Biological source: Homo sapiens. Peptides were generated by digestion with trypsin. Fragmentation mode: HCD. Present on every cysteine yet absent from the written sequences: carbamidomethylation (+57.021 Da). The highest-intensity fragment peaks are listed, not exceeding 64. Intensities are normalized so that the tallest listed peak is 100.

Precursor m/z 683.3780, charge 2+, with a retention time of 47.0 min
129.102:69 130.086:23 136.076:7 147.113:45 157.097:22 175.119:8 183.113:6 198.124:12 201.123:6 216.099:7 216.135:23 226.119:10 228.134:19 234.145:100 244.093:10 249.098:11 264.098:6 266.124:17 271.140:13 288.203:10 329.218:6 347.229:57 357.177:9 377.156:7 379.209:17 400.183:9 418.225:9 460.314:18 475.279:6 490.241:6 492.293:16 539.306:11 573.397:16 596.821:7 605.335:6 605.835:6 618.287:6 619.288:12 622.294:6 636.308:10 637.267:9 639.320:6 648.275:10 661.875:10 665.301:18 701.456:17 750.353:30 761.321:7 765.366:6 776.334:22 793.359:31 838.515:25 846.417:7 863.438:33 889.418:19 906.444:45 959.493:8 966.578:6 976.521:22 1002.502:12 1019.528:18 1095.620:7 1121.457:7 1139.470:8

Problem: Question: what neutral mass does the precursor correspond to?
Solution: The neutral mass is 1364.741 Da, from (m/z − 1.00728) × 2.

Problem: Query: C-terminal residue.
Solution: Lysine, symbol K.

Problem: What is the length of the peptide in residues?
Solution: The peptide is 11 residues long.

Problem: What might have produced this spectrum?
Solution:
  [+43.0058]-LNEQHQLILSK (99%)

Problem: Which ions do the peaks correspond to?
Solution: 129.102 (a1); 130.086 (y1-NH3); 147.113 (y1); 157.097 (b1); 183.113 (internal LS-H2O); 201.123 (internal LS); 216.099 (internal NE-CO); 216.135 (y2-H2O); 234.145 (y2); 244.093 (internal NE); 266.124 (internal QH); 271.140 (b2); 329.218 (y3-H2O); 347.229 (y3); 379.209 (internal HQL); 400.183 (b3); 460.314 (y4); 475.279 (y8-NH3++); 492.293 (internal HQLI); 539.306 (y9-H2O++); 573.397 (y5); 596.821 (y10-NH3++); 605.335 (y10++); 605.835 (y10++ isotope); 648.275 (b5-NH3); 665.301 (b5); 701.456 (y6); 765.366 (a6); 776.334 (b6-NH3); 793.359 (b6); 838.515 (y7); 889.418 (b7-NH3); 906.444 (b7); 966.578 (y8); 1002.502 (b8-NH3); 1019.528 (b8); 1095.620 (y9)

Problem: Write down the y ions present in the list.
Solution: y1, y2, y3, y4, y5, y6, y7, y8, y9 and y10.